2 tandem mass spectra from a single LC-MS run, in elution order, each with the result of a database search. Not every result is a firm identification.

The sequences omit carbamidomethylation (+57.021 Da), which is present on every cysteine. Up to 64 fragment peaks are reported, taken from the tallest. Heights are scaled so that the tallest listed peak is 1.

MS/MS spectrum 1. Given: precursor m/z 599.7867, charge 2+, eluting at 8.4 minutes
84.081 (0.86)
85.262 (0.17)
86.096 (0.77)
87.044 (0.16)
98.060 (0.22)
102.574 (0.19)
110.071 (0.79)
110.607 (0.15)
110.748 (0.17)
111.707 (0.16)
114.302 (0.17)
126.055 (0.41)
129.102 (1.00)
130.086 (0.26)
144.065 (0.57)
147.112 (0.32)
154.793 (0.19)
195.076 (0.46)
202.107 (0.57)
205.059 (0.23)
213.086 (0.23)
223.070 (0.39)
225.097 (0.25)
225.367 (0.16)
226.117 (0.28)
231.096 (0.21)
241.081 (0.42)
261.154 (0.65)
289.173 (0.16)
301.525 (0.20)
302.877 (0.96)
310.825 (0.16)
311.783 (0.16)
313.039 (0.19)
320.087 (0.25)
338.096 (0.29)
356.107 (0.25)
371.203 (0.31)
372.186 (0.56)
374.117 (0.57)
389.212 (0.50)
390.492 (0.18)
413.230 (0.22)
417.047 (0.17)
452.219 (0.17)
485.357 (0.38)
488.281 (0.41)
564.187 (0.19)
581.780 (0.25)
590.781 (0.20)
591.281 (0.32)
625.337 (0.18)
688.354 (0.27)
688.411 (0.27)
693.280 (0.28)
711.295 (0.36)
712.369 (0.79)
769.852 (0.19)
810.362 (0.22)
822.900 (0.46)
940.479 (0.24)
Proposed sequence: (ac)-ESDLSHVQNK
ID confidence: 85%
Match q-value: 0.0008
Source protein: Heterogeneous nuclear ribonucleoprotein Q (Hnrnpr, Q8VHM5)
Protein positions: 85-94
Fragment matches: 129.102 (y1-H2O) | 84.081 (Imm-K-NH3) | 110.071 (Imm-H) | 712.369 (y6) | 86.096 (Imm-L/I) | 261.154 (y2) | 144.065 (a1) | 374.117 (b3) | 372.186 (y3-NH3) | 389.212 (y3) | 241.081 (b2-H2O) | 488.281 (y4) | 711.295 (b6) | 147.112 (y1) | 371.203 (y3-H2O) | 693.280 (b6-H2O) | 130.086 (y1-NH3) | 356.107 (b3-H2O) | 225.097 (int SH) | 940.479 (y8) | 810.362 (b7) | 413.230 (y7^2+) | 231.096 (a2) | 590.781 (parent-H2O^2+) | 625.337 (y5) | 452.219 (int SHVQ)

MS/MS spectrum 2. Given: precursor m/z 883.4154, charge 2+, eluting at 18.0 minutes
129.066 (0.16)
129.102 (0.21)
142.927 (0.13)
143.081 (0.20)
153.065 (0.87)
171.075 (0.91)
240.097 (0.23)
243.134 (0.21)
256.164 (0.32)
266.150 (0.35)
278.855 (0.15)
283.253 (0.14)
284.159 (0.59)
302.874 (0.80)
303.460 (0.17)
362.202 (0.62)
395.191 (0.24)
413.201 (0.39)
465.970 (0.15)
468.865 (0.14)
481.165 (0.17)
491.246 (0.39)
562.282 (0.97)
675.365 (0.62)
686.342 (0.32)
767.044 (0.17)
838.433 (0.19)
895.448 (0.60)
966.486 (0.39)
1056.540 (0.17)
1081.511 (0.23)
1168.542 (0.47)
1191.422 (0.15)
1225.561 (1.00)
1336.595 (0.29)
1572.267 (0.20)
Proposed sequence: (ac)-AGLEQGSDAGYLAESQK
ID confidence: 75%
Fragment matches: 1225.561 (y12) | 562.282 (y5) | 171.075 (b2) | 153.065 (b2-H2O) | 675.365 (y6) | 362.202 (y3) | 895.448 (y8) | 284.159 (b3) | 1168.542 (y11) | 491.246 (y4) | 966.486 (y9) | 413.201 (b4) | 266.150 (b3-H2O) | 256.164 (a3) | 1336.595 (y13-NH3) | 395.191 (b4-H2O) | 1081.511 (y10) | 129.102 (y1-H2O) | 243.134 (int LE) | 143.081 (a2) | 838.433 (y7) | 129.066 (int AG)

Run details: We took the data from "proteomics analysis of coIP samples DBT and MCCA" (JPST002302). The sample was taken from Mus musculus. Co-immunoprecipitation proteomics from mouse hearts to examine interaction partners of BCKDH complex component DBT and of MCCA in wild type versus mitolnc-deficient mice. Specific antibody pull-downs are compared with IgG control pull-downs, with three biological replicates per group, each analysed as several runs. Enzymatic digestion was performed using trypsin. MS2 spectra: HCD, acquired on Q Exactive.